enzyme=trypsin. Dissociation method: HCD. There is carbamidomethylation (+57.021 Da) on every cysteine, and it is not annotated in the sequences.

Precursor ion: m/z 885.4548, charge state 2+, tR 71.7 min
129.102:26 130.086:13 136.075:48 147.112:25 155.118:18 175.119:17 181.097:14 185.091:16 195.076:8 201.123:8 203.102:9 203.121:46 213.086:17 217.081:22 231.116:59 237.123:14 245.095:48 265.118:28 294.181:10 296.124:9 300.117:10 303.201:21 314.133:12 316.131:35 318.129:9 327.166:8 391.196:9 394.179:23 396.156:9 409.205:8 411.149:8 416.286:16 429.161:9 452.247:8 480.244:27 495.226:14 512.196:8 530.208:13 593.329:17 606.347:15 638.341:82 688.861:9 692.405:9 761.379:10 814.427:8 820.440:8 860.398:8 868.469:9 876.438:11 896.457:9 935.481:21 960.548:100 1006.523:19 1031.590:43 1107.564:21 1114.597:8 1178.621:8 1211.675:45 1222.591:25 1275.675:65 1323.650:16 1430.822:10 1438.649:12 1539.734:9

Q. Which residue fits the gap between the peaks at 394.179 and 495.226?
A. They sit 101.047 apart, and that matches threonine (T) (residue mass 101.048).

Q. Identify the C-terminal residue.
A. Lysine, symbol K.

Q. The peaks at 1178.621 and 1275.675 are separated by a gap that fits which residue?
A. The observed gap, 97.054, agrees with the residue mass of proline (P), 97.053.

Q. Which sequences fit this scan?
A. VMYTPM(+15.99)APGNYLIGVK (99%)

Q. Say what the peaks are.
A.
| m/z | ion |
|---|---|
| 129.10 | y1-18 |
| 130.09 | y1-17 |
| 136.08 | imm Y |
| 147.11 | y1 |
| 203.12 | a2 |
| 231.12 | b2 |
| 237.12 | int(YT-28) |
| 245.10 | int(PM(+15.99)) |
| 265.12 | int(YT) |
| 303.20 | y3 |
| 316.13 | int(PM(+15.99)A) |
| 391.20 | int(NYL) |
| 394.18 | b3 |
| 396.16 | int(MYT) |
| 416.29 | y4 |
| 495.23 | b4 |
| 638.34 | y12^2 |
| 688.86 | y13^2 |
| 876.44 | precursor-18^2 |
| 960.55 | y9 |
| 1031.59 | y10 |
| 1178.62 | y11 |
| 1211.68 | y12-64 |
| 1275.68 | y12 |

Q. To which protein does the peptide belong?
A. Filamin-B (Flnb, Q80X90), residues 2440 to 2455.

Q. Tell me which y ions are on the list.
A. y1, y3, y4, y9, y10, y11, y12 and y13.

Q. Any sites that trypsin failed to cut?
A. Missed cleavages: none.